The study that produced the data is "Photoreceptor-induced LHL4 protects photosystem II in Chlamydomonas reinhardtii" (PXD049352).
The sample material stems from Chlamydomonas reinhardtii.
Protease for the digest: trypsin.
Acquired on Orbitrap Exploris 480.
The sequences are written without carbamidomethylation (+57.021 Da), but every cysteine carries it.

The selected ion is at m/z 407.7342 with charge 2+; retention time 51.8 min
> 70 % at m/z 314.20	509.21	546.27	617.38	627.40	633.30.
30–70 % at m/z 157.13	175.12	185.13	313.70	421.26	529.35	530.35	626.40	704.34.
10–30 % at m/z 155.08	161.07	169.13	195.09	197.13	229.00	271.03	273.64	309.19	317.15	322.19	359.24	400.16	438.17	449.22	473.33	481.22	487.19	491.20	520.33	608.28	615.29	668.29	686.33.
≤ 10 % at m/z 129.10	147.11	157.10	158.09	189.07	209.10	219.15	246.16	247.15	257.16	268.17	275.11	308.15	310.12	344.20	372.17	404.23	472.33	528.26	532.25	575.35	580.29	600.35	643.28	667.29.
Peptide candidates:
#1 GMPGILAR	high
PTMs: none; Explained intensity: 15%; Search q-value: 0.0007; Observed mass: 813.454 Da; Order taken from the database: G1-M2
Peaks accounted for:
158.09 → y1-NH3
161.07 → a2
175.12 → y1
189.07 → b2
246.16 → y2
313.70 → y6²⁺
359.24 → y3
472.33 → y4
529.35 → y5
626.40 → y6